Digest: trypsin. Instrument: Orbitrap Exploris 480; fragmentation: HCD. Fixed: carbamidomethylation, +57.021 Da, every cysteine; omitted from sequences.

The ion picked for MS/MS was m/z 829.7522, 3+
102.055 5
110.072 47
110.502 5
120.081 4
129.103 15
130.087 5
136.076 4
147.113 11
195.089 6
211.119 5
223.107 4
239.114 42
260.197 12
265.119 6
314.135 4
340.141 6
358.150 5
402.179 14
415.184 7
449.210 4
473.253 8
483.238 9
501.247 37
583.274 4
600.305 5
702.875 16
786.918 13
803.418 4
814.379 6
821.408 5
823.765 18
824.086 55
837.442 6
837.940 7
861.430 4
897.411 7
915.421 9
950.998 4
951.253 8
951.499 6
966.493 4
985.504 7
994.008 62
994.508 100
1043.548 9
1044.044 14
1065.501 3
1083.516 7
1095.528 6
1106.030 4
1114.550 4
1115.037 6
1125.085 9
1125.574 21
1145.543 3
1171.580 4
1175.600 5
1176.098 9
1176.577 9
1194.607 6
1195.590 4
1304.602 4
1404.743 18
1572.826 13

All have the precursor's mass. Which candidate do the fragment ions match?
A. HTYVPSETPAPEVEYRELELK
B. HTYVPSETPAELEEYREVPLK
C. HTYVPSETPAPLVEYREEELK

Best fit: C
Matched b and y ions by option: 18 for A, 18 for B and 23 for C.

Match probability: 99%
Peak identities:
102.055 → imm. E
110.072 → imm. H
129.103 → y1-H2O
130.087 → y1-NH3
136.076 → imm. Y
147.113 → y1
211.119 → a2
239.114 → b2
260.197 → y2
265.119 → int. TY
314.135 → int. PSE
402.179 → b3
415.184 → int. PSET
449.210 → b8-H2O++
473.253 → a4
483.238 → b4-H2O
501.247 → b4
583.274 → int. PSETPA
702.875 → y11++
786.918 → y13++
803.418 → y6
814.379 → b7
824.086 → precursor-NH3+++
837.442 → y14++
837.940 → y14++ isotope
897.411 → b8-H2O
915.421 → b8
966.493 → y7
985.504 → b17++
994.008 → y17++
994.508 → y17++ isotope
1043.548 → y18++
1044.044 → y18++ isotope
1065.501 → b10-H2O
1083.516 → b10
1095.528 → y8
1106.030 → b19-NH3++
1114.550 → b19++
1125.085 → y19++
1175.600 → y20++
1176.098 → y20++ isotope
1176.577 → y9-H2O
1194.607 → y9
1404.743 → y11
1572.826 → y13